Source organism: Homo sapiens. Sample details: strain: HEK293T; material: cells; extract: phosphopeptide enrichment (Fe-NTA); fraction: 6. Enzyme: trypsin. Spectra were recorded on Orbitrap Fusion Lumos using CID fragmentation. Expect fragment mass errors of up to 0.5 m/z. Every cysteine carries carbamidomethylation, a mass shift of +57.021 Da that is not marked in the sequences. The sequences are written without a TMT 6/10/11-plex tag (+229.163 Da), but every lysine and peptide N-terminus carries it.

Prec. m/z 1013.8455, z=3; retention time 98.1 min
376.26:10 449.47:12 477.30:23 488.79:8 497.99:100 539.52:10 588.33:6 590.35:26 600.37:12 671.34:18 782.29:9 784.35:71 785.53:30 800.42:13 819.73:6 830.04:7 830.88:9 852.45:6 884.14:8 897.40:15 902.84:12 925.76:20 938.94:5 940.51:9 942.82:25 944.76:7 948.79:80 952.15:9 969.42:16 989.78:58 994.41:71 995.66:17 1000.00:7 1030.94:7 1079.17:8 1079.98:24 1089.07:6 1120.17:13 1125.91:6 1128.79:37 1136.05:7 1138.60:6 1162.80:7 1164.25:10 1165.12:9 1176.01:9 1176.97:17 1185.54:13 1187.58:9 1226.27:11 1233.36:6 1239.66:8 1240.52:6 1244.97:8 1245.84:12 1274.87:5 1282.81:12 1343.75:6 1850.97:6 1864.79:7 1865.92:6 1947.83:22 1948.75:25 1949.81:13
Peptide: ASLVALPEQTAS[+79.9663]EEET[+79.9663]PPPLLTK
Probability correct: 0.85
Also possible: ASLVALPEQT[+79.9663]ASEEET[+79.9663]PPPLLTK, 0.10
The doubt is over which residue is modified.
Modified residues: phosphorylation on S12 and phosphorylation on T16 | Molecular formula: C123[13C]8H219N27[15N]2O48P2 | Monoisotopic mass: 3038.5272 Da | Matched intensity: 61% | Bonds covered: 13 of 22 | Protein: Apoptotic chromatin condensation inducer in the nucleus (ACIN1, Q9UKV3) | Species: Homo sapiens
Fragment assignments (best match): 497.99 is y7 2+, 994.41 is y7, 784.35 is b6, 1128.79 is y17 2+, 785.53 is b6 iso1, 590.35 is y3, 942.82 is y14-NH3 2+ or y14-H2O 2+, 1948.75 is b16-H3PO4 iso1, 1079.98 is y16 2+, 477.30 is y2, 1947.83 is b16-H3PO4, 671.34 is b5, 897.40 is y6, 1185.54 is y18 2+, 800.42 is y5, 902.84 is y14-H3PO4 2+, 449.47 is y6 2+, 600.37 is b4, 376.26 is y1, 539.52 is y8-H3PO4 2+, 782.29 is y11 2+ or y5-H2O, 1176.01 is y18-H2O 2+, 1239.66 is b10, 884.14 is b15-H3PO4 2+, 1030.94 is y16-H3PO4 2+, 1136.05 is y18-H3PO4 2+, 1864.79 is b15, 1240.52 is b10 iso1, 1138.60 is b9, 819.73 is b14-H3PO4 2+, 1233.36 is b21-H3PO4 2+, 1865.92 is b15 iso1, 588.33 is y8 2+